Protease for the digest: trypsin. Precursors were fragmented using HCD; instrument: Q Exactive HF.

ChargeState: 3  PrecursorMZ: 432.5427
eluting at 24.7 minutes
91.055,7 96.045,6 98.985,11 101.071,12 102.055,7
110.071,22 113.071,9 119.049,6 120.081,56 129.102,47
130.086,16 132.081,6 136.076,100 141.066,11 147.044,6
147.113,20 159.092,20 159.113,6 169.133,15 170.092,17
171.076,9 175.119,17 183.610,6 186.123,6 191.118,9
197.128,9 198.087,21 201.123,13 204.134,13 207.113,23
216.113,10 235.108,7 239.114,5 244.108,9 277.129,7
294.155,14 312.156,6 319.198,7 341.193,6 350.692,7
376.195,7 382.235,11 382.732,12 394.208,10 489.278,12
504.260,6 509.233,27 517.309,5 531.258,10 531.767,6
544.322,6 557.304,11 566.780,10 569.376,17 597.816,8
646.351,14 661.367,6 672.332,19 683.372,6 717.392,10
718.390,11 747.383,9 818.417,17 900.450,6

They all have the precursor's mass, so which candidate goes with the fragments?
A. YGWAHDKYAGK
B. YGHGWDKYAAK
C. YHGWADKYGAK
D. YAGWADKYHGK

Option D: YAGWADKYHGK.

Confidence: 0.99
Interpreted peaks: 110.071 = imm(H) | 129.102 = y1-H2O | 130.086 = y1-NH3 | 136.076 = imm(Y) | 147.113 = y1 | 159.092 = imm(W) | 186.123 = y2-H2O | 204.134 = y2 | 207.113 = a2 | 235.108 = b2 | 341.193 = y3 | 504.260 = y4 | 531.258 = y9²⁺ | 566.780 = y10²⁺ | 747.383 = y6 | 818.417 = y7